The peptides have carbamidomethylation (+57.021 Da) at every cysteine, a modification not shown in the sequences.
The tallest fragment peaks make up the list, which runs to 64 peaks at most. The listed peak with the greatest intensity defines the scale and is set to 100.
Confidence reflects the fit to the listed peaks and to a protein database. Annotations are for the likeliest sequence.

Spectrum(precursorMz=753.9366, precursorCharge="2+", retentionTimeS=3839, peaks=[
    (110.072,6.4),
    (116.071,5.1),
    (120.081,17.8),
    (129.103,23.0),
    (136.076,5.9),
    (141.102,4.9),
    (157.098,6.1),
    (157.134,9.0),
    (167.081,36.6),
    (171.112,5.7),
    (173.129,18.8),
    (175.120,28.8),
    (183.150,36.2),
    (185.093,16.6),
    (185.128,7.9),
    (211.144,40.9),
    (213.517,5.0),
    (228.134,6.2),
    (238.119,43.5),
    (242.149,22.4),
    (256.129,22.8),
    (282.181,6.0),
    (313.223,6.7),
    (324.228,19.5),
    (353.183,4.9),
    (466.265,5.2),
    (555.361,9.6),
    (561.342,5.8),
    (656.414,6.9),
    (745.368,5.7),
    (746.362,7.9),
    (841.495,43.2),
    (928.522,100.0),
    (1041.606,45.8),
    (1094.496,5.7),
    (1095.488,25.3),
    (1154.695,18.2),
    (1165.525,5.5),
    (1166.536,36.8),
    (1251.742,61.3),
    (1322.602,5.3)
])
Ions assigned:
y_1 +R 175.120
y_5 555.361
y_6 +T 656.414
y_8 +GQ 841.495
y_9 +S 928.522
y_10 +L 1041.606
y_11 +L 1154.695
y_12 +P 1251.742
b_2 +PS 185.093
b_3 +A 256.129
b_4 +P 353.183
b_5 +L 466.265
b_2-H2O 167.081
b_3-H2O 238.119
b_6-H2O 561.342
a_2 157.098
a_3 228.134
int(LA-CO) 157.134
int(AV) 171.112
int(PL-CO) 183.150
int(LA) 185.128
int(PL) 211.144
int(APL) 282.181
int(PLL) 324.228
Call: PSAPLLSGQTPLAVR, 0.99
PTMs: none
Chemical formula: C67H115N19O20
Error: +1.4 ppm
Share of listed intensity explained: 74%
Backbone bonds with an ion: 9 of 14
Neutral mass: 1505.859 Da
Residues whose order the peaks leave open: P1-S2, G8-Q9, P11-V14

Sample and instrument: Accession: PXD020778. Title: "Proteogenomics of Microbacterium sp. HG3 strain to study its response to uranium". The sample was taken from Microbacterium sp. The sample: strain: HG3. Peptides were generated by digestion with trypsin. Note that the instrument was Q Exactive HF.